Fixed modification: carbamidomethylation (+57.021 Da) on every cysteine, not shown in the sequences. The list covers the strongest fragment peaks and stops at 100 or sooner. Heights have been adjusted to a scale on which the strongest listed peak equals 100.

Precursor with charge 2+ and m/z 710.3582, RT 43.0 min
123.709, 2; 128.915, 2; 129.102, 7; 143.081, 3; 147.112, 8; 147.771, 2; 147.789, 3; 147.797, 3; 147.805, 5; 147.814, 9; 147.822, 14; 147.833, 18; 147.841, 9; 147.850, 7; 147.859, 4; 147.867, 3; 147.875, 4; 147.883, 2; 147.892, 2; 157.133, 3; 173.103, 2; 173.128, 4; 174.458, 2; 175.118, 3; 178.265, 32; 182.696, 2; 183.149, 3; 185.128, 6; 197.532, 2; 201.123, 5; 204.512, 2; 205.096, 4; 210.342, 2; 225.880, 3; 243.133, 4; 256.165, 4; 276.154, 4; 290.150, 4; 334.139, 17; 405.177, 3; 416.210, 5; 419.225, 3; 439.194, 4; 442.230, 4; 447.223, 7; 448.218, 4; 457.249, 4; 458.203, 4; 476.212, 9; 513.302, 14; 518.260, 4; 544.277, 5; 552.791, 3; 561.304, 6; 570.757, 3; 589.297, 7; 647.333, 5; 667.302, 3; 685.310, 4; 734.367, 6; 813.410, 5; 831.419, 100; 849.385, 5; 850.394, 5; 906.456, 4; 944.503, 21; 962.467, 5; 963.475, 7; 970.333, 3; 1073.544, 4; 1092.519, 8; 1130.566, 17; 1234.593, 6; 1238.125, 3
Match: AAFGELPSGGGTVEK
Assignment confidence: almost certain, 99%
PTMs: none; Elemental formula: C62H98N16O22; Theoretical neutral mass: 1418.7042 Da; Precursor mass error: -1.6 ppm; Explained intensity: 47%; Cleavages seen: 9 of 14; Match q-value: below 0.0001; Precursor neutral mass: 1418.702 Da; Order not shown by the fragments: G9-V13
Fragment matches: y1-H2O = 129.102; b2 = 143.081; y1 = 147.112; y2 = 276.154; b3 = 290.150; int(FGE) = 334.139; int(AFGE) = 405.177; y9^2 = 416.210; int(FGEL) = 447.223; a5 = 448.218; b5-H2O = 458.203; b5 = 476.212; a6 = 561.304; b6 = 589.297; y7 = 647.333; y8 = 734.367; y9-H2O = 813.410; y9 = 831.419; y10 = 944.503; y11 = 1073.544; y12 = 1130.566

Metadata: Putamen and entorhinal cortex patches lysed in RIPA; 5 µg protein short SDS-PAGE, in-gel trypsin digestion, peptide extraction; label-free LC-MS/MS on Orbitrap Fusion Lumos. Sample conditions: organism: Papio (baboon). Proteins were digested with trypsin. The mass spectrometer used was Orbitrap Fusion Lumos, with HCD as the fragmentation method.